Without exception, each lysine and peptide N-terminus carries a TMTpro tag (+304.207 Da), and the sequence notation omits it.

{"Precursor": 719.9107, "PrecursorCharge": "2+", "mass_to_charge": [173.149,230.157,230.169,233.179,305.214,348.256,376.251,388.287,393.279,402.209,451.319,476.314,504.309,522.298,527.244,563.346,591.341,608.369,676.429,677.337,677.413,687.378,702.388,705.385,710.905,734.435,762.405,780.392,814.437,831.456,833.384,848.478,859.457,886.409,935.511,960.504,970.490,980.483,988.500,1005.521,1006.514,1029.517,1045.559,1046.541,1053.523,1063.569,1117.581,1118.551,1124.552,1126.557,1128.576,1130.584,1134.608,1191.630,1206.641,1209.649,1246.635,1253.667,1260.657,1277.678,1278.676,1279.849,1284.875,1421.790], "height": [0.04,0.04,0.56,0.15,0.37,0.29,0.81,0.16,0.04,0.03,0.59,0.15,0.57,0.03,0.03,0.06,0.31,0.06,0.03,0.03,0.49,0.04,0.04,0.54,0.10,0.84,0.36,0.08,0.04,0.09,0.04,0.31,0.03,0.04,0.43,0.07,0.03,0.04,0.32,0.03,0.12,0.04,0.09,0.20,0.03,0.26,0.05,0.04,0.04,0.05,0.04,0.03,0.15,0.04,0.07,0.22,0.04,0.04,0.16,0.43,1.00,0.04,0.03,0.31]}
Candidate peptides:
#1 AQSNGPEK	99%
Modified residues: only the fixed ones; Theoretical neutral mass: 1437.8073 Da; Precursor error: -0.3 ppm; Intensity explained: 62%; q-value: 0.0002; Taxon: Mus musculus; Measured neutral mass: 1437.807 Da; Stretches of unproven order: none
Annotated peaks: [(305.214, "whole tag"), (348.256, "a1"), (376.251, "b1"), (451.319, "y1"), (476.314, "a2"), (504.309, "b2"), (563.346, "a3"), (591.341, "b3"), (677.413, "y3"), (687.378, "b4-H2O"), (705.385, "b4"), (710.905, "prec-H2O++"), (734.435, "y4"), (762.405, "b5"), (831.456, "y5-NH3"), (848.478, "y5"), (859.457, "b6"), (935.511, "y6"), (960.504, "a7"), (970.490, "b7-H2O"), (988.500, "b7"), (1045.559, "y7-H2O"), (1046.541, "y7-NH3"), (1063.569, "y7")]

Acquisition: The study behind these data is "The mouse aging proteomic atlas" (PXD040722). Organism of origin: Mus musculus. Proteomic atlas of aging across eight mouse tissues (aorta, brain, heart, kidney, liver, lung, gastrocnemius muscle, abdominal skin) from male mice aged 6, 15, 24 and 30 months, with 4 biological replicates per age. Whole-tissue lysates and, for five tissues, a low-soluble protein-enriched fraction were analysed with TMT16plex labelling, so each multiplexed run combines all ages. Experimental condition: strain: C57BL/6J; genotype: wild type; mixed in run: ages 6, 15, 24 and 30 months. Proteins were proteolysed with trypsin. Instrument of acquisition: Orbitrap Fusion Lumos.